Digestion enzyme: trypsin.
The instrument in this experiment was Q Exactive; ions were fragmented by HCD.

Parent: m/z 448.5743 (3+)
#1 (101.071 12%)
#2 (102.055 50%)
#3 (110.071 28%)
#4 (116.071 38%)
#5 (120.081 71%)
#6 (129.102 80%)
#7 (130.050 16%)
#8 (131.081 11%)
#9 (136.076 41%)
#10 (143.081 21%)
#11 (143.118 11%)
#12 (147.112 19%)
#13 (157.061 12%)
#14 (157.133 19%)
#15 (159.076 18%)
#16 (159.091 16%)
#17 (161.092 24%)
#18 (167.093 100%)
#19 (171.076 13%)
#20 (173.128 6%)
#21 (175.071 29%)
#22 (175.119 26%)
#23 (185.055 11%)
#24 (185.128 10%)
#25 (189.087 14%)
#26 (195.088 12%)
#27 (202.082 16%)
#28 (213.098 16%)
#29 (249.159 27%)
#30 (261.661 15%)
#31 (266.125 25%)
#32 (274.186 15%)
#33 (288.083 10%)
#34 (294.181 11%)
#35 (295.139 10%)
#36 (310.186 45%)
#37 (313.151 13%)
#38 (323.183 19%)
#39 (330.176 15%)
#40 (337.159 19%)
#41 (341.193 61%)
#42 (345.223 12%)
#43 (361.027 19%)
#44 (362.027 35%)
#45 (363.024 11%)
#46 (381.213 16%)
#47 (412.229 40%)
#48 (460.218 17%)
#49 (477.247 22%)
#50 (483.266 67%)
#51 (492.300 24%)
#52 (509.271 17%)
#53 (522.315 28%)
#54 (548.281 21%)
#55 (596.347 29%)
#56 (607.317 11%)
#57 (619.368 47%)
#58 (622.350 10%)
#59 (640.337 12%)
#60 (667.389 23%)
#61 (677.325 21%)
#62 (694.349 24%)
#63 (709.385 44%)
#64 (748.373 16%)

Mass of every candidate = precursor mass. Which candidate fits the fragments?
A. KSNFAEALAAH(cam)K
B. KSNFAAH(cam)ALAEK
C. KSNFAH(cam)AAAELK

Result: A, KSNFAEALAAH(cam)K. Matched b and y ions stand at 10 for A, 4 for B and 4 for C.

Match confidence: 90%
Fragment ions:
ion	m/z
immonium E	102.06
immonium H	110.07
immonium F	120.08
y1-H2O+	129.10
y1+	147.11
b3-NH3+	313.15
y2-H2O+	323.18
b3+	330.18
internal AAH(cam)	337.16
y2+	341.19
y3+	412.23
b4-NH3+	460.22
b4+	477.25
y4+	483.27
b5+	548.28
y5+	596.35
y6+	667.39
b6+	677.33